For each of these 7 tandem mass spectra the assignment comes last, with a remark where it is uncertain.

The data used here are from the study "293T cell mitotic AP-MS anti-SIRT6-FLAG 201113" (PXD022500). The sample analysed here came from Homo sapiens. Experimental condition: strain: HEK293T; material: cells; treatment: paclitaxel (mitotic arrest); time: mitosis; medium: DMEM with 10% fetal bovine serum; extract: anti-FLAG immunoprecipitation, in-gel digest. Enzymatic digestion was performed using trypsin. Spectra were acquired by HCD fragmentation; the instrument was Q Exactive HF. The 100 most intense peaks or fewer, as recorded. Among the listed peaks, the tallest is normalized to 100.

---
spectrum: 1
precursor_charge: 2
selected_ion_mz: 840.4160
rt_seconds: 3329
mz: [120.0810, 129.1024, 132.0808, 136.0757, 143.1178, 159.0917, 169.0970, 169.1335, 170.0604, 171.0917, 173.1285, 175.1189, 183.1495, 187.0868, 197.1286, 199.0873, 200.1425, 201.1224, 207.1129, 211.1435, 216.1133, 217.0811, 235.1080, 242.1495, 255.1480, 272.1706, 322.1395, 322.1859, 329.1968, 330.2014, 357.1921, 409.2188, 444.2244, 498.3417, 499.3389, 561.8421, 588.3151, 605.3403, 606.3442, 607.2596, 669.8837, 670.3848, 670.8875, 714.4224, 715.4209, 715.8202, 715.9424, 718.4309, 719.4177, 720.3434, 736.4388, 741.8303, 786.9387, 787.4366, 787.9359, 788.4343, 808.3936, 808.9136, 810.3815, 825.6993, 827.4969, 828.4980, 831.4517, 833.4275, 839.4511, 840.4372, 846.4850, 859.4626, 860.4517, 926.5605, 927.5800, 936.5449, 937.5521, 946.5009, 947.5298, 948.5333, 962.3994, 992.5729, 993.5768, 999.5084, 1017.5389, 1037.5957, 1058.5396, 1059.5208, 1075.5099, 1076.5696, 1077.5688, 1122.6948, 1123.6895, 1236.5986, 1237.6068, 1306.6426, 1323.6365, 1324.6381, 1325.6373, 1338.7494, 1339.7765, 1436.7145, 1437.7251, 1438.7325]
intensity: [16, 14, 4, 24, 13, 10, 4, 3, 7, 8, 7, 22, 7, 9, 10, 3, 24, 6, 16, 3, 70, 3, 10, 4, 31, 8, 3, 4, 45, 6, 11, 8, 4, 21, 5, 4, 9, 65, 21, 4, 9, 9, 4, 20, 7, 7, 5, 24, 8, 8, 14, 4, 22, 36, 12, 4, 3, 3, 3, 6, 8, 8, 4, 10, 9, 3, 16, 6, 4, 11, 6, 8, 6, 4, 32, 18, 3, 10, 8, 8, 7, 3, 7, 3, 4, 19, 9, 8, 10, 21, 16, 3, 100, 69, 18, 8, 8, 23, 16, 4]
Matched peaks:
y1 +R 175.1189
y2 +F 322.1859
y3 +S 409.2188
y5 +PV 605.3403
y6 +L 718.4309
y7 +Q 846.4850
y8 +T 947.5298
y9 +E 1076.5696
y10 +C[Carbamidomethyl] 1236.5986
y11 +S 1323.6365
y12 +L 1436.7145
b2 +[Carbamidomethyl]-WL 357.1921
b3 +S 444.2244
b7 962.3994
y5-NH3 588.3151
a1 216.1133
a2 329.1968
internal PV-CO 169.1335
internal LS-CO 173.1285
internal LP-CO 183.1495
internal PV 197.1286
internal LS 201.1224
internal SF-CO 207.1129
internal LP 211.1435
internal SF 235.1080
internal QL 242.1495
immonium F 120.0810
immonium W 159.0917
a2 isotope 330.2014
y5 isotope 606.3442
y8 isotope 948.5333
y9 isotope 1077.5688
y10 isotope 1237.6068
y11 isotope 1324.6381
y11 2nd isotope 1325.6373
y12 isotope 1437.7251
y12 2nd isotope 1438.7325
Candidate: [Carbamidomethyl]-WLSC[Carbamidomethyl]ETQLPVSFR
Assignment confidence: probable, 85%
Modified residues: carbamidomethylation on the N-terminus and carbamidomethylation on C4
Elemental formula: C75H114N20O22S
Mass error: +2.2 ppm
Explained intensity: 58%
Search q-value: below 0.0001

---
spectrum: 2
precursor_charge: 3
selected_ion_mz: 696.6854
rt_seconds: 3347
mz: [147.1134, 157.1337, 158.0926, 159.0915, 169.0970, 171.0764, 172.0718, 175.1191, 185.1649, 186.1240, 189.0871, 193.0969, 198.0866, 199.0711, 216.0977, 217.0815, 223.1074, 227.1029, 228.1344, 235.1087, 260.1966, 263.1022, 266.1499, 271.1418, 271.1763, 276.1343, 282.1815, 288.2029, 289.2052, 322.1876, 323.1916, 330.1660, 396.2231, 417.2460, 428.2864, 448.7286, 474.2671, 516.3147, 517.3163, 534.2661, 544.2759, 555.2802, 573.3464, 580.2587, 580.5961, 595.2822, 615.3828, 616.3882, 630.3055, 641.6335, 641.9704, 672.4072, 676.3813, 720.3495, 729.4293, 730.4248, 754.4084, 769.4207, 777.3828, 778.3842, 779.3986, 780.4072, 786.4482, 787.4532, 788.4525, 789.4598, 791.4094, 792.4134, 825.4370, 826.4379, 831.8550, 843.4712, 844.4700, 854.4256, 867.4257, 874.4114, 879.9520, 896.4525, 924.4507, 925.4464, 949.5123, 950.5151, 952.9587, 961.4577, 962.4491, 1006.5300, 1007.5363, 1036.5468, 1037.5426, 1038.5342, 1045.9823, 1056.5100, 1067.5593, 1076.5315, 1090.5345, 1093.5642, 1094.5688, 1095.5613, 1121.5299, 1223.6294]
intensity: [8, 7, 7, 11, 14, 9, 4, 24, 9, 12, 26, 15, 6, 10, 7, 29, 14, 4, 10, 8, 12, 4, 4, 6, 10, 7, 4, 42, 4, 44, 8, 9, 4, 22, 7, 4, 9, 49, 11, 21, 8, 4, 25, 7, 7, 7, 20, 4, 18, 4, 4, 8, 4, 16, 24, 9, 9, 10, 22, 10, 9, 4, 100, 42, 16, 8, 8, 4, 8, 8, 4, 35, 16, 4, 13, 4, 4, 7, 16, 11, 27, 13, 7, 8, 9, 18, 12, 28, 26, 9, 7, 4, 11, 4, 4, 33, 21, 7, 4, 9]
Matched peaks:
y1 +R 175.1191
y2 +L 288.2029
y3 +E 417.2460
y4 +V 516.3147
y5 +V 615.3828
y6 +N 729.4293
y7 +G 786.4482
y8 +Y 949.5123
y9 +S 1036.5468
y14^2+ 879.9520
b2 +SE 217.0815
b3 +L 330.1660
b5 +K[Carbamidomethyl]D 630.3055
b6 +F 777.3828
b7 +F 924.4507
y1-NH3 158.0926
y2-NH3 271.1763
y7-NH3 769.4207
b2-H2O 199.0711
b9-H2O 1121.5299
a2 189.0871
a7 896.4525
internal GN 172.0718
internal QS-H2O 198.0866
internal QS 216.0977
internal DF-CO 235.1087
internal DF 263.1022
internal GNV 271.1418
internal FQ 276.1343
y2 isotope 289.2052
y4 isotope 517.3163
y5 isotope 616.3882
b6 isotope 778.3842
y7 isotope 787.4532
y7 2nd isotope 788.4525
y7 3rd isotope 789.4598
b7 isotope 925.4464
y8 isotope 950.5151
y9 isotope 1037.5426
Candidate: SELK[Carbamidomethyl]DFFQSYGNVVELR
Assignment confidence: possible, 50%
Next best: SELKD[Carbamidomethyl]FFQSYGNVVELR - unlikely, 25%

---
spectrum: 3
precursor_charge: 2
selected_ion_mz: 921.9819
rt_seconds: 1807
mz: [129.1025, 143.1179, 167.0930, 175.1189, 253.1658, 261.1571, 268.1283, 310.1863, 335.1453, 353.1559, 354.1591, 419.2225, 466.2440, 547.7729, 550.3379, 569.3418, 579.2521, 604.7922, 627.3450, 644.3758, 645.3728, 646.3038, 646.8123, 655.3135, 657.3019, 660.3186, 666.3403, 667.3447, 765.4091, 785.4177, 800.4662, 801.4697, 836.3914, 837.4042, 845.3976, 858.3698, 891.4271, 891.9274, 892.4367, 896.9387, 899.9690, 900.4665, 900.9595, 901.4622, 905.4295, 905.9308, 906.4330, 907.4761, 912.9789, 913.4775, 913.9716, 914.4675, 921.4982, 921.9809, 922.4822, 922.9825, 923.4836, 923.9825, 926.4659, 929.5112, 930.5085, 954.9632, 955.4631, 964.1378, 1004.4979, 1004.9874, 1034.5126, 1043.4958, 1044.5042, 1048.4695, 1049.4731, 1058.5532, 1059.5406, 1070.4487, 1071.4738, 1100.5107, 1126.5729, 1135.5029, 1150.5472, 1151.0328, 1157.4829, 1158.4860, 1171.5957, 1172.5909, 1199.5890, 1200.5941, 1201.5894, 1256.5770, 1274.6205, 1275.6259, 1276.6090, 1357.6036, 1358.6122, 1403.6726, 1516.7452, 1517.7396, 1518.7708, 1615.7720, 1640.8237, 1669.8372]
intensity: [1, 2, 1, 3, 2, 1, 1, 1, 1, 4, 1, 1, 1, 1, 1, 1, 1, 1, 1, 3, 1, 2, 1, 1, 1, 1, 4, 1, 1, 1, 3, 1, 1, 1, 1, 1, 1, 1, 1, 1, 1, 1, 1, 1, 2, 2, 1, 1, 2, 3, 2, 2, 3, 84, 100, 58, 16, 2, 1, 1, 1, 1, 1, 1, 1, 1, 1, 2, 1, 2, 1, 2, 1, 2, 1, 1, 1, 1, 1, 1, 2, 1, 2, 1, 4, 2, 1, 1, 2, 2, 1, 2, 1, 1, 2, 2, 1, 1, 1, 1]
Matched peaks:
y1 +R 175.1189
y6 644.3758
y8 +GV 800.4662
y9 +E 929.5112
y10 +E 1058.5532
y12 +SE 1274.6205
y13 +E 1403.6726
y14 +L 1516.7452
b4 569.3418
b6 +SE 785.4177
b8 +EE 1043.4958
b9 +G 1100.5107
b10 +V 1199.5890
y6-NH3 627.3450
b2-NH3 310.1863
a1 143.1179
a10 1171.5957
parent-H2O^2+ 912.9789
parent-NH3^2+ 913.4775
parent^2+ 921.9809
y8 isotope 801.4697
parent-NH3^2+ isotope 913.9716
parent-NH3^2+ 2nd isotope 914.4675
parent^2+ isotope 922.4822
parent^2+ 2nd isotope 922.9825
parent^2+ 3rd isotope 923.4836
y9 isotope 930.5085
b8 isotope 1044.5042
a10 isotope 1172.5909
b10 isotope 1200.5941
b10 2nd isotope 1201.5894
y12 isotope 1275.6259
y14 isotope 1517.7396
Candidate: [Carbamidomethyl]-IRLESEEEGVPSTAIR
Assignment confidence: likely, 70%

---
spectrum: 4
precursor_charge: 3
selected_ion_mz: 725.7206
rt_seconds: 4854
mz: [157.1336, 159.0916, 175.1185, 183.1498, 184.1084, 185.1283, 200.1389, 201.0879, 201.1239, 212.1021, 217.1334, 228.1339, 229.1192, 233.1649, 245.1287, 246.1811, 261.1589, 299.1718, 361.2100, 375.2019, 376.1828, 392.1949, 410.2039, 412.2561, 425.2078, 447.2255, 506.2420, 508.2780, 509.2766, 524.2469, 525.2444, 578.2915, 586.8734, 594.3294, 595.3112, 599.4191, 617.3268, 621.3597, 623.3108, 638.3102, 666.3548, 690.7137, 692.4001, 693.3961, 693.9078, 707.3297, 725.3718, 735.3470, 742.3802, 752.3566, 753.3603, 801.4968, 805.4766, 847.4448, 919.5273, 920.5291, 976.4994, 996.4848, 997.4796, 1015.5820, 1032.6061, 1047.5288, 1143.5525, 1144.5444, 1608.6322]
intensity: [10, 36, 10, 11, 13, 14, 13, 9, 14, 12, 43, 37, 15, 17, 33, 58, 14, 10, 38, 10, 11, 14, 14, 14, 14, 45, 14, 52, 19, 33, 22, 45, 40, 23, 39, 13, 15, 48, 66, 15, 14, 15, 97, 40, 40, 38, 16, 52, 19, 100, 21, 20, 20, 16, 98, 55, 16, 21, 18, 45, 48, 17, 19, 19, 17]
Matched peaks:
y2 +VK 246.1811
y3 +D 361.2100
y4 +F 508.2780
y5 +L 621.3597
y6 +A 692.4001
y7 +L 805.4766
y8 +N 919.5273
y9 +I 1032.6061
b2 +[Carbamidomethyl]-GP 212.1021
b4 +PT 410.2039
b5 +N 524.2469
b6 +V 623.3108
b7 +E 752.3566
b9 +PF 996.4848
b10 +F 1143.5525
y9-NH3 1015.5820
b4-H2O 392.1949
b5-H2O 506.2420
a2 184.1084
internal LA-CO 157.1336
internal LA 185.1283
internal IN-CO 200.1389
internal VE-CO 201.1239
internal PF-CO 217.1334
internal IN 228.1339
internal VE 229.1192
internal FI-CO 233.1649
internal PF 245.1287
internal FI 261.1589
internal NLA 299.1718
internal FIN 375.2019
internal INLA 412.2561
internal ALFD 447.2255
y4 isotope 509.2766
b7 isotope 753.3603
y8 isotope 920.5291
b9 isotope 997.4796
Candidate: [Carbamidomethyl]-GPPTNVEPFFINLALFDVK
Assignment confidence: likely, 65%

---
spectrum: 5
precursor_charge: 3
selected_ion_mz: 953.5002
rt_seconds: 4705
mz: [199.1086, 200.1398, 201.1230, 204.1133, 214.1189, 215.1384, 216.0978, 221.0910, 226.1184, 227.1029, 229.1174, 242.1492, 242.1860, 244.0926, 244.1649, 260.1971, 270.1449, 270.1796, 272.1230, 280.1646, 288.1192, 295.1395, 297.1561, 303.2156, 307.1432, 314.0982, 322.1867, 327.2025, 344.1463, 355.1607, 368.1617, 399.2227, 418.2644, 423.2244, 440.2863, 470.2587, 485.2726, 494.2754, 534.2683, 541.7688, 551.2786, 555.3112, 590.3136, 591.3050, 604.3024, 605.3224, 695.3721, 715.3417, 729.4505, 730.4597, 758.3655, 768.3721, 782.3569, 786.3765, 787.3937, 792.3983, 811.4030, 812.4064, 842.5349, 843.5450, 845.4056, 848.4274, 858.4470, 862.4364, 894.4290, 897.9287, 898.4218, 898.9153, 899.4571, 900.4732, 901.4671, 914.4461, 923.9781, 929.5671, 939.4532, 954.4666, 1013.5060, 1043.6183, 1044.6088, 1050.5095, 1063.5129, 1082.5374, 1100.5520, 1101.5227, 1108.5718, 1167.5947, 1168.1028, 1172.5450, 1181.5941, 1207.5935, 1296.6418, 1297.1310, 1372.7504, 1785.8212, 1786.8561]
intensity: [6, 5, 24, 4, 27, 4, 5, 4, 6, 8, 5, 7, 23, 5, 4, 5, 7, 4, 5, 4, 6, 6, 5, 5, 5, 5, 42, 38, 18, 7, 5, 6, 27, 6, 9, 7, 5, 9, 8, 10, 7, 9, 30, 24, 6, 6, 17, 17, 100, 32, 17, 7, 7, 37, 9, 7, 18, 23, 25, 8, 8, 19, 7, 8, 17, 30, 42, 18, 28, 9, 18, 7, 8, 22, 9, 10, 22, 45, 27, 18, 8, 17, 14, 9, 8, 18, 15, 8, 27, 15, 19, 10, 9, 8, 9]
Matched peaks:
y2 +LK 260.1971
y4 +SA 418.2644
y7 +PTI 729.4505
y8 +L 842.5349
y9 +S 929.5671
y10 +N 1043.6183
y13 +SEI 1372.7504
y26^3+ 901.4671
b2 +[Carbamidomethyl]-VG 214.1189
b3 +L 327.2025
b4 +L 440.2863
b5 +D 555.3112
b6 +C[Carbamidomethyl] 715.3417
b7 +A 786.3765
b8 +L 899.4571
b9 +N 1013.5060
b10 +S 1100.5520
y2-H2O 242.1860
y4-NH3^2+ 201.1230
b7-H2O 768.3721
b10-H2O 1082.5374
b11-H2O 1181.5941
internal TAD 288.1192
internal GLLD 399.2227
internal PTISA 470.2587
y7 isotope 730.4597
y8 isotope 843.5450
Candidate: [Carbamidomethyl]-VGLLDC[Carbamidomethyl]ALNSVTADSEINSLPTISALK
Assignment confidence: likely, 75%

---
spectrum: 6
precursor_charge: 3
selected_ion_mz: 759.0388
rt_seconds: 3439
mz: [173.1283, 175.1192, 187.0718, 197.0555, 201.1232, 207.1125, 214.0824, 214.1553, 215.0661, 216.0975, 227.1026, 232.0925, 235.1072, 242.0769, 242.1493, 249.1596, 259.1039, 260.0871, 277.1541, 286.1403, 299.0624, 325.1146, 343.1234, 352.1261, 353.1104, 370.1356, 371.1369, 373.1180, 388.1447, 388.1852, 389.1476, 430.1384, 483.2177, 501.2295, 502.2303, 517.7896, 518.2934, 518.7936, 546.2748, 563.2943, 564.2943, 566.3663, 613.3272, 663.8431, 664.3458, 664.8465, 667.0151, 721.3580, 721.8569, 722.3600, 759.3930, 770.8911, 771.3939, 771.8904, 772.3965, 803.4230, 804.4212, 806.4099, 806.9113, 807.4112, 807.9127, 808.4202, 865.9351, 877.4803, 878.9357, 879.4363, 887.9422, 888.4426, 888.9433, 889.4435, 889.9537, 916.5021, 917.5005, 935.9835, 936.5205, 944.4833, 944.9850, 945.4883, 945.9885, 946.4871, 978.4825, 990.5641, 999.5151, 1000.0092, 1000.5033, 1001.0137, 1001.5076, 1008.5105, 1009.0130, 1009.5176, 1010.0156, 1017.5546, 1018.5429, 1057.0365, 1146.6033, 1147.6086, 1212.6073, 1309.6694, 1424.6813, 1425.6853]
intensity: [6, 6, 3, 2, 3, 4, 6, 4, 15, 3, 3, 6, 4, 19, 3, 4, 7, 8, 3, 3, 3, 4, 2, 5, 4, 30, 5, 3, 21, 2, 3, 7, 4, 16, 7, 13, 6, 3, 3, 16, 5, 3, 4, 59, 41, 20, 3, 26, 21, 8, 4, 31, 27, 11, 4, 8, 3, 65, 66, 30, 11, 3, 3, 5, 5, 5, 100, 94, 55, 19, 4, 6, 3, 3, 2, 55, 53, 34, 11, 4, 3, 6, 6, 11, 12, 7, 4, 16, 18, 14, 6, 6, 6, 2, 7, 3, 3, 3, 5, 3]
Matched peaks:
y1 +R 175.1192
y5 563.2943
y9^2+ 517.7896
y11^2+ +YE 663.8431
y12^2+ +D 721.3580
y13^2+ +V 770.8911
y14^2+ +A 806.4099
y15^2+ +Y 887.9422
y16^2+ +L 944.4833
y17^2+ +Q 1008.5105
b2 +[Carbamidomethyl]-DS 260.0871
b3 +Q 388.1447
b4 +L 501.2295
y7-NH3 803.4230
y8-NH3 916.5021
y9-NH3 1017.5546
y12-NH3 1424.6813
y15-H2O^2+ 878.9357
y17-H2O^2+ 999.5151
y17-NH3^2+ 1000.0092
b2-H2O 242.0769
b3-H2O 370.1356
b4-H2O 483.2177
a2 232.0925
internal YA-CO 207.1125
internal QL-CO 214.1553
internal SQ 216.0975
internal YA 235.1072
internal QL 242.1493
internal LY-CO 249.1596
internal LY 277.1541
internal AVD 286.1403
b3-H2O isotope 371.1369
b3 isotope 389.1476
b4 isotope 502.2303
y9^2+ isotope 518.2934
y9^2+ 2nd isotope 518.7936
y5 isotope 564.2943
y11^2+ isotope 664.3458
y11^2+ 2nd isotope 664.8465
y12^2+ isotope 721.8569
y12^2+ 2nd isotope 722.3600
y13^2+ isotope 771.3939
y13^2+ 2nd isotope 771.8904
y13^2+ 3rd isotope 772.3965
y7-NH3 isotope 804.4212
y14^2+ isotope 806.9113
y14^2+ 2nd isotope 807.4112
y14^2+ 3rd isotope 807.9127
y15-H2O^2+ isotope 879.4363
y15^2+ isotope 888.4426
y15^2+ 2nd isotope 888.9433
y15^2+ 3rd isotope 889.4435
y8-NH3 isotope 917.5005
y16^2+ isotope 944.9850
y16^2+ 2nd isotope 945.4883
y16^2+ 3rd isotope 945.9885
y17-NH3^2+ isotope 1000.5033
y17-NH3^2+ 2nd isotope 1001.0137
y17-NH3^2+ 3rd isotope 1001.5076
y17^2+ isotope 1009.0130
y17^2+ 2nd isotope 1009.5176
y17^2+ 3rd isotope 1010.0156
y12-NH3 isotope 1425.6853
Candidate: [Carbamidomethyl]-DSQLYAVDYETLTRPFSGR
Assignment confidence: possible, 60%
Next best: D[Carbamidomethyl]SQLYAVDYETLTRPFSGR - unlikely, 10%

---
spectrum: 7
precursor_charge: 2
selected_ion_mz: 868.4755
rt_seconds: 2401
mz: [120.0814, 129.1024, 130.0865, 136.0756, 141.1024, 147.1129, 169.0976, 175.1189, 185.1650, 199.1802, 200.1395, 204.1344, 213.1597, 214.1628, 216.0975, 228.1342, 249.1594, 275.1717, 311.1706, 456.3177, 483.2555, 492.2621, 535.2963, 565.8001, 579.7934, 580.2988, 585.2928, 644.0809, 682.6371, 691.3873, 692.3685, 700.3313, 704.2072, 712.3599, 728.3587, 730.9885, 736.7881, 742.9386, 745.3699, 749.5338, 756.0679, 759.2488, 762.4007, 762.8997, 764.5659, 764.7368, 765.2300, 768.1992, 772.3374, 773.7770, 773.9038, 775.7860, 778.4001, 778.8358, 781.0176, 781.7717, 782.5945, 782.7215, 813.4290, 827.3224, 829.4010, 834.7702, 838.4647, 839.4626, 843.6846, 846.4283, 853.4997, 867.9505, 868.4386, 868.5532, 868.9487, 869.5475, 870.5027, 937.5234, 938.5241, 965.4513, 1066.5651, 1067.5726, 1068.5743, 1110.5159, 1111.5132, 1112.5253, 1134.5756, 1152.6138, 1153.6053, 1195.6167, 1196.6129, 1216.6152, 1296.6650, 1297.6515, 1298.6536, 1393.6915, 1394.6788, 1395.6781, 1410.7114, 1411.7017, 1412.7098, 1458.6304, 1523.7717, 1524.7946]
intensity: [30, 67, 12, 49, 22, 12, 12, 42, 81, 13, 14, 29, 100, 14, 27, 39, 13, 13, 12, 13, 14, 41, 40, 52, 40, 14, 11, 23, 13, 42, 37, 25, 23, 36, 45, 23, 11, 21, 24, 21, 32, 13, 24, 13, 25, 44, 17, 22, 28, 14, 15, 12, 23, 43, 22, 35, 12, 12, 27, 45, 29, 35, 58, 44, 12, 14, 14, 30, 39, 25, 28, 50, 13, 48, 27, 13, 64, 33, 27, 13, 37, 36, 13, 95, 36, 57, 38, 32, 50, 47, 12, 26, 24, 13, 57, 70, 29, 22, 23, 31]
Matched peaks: none
Candidate: no peptide assigned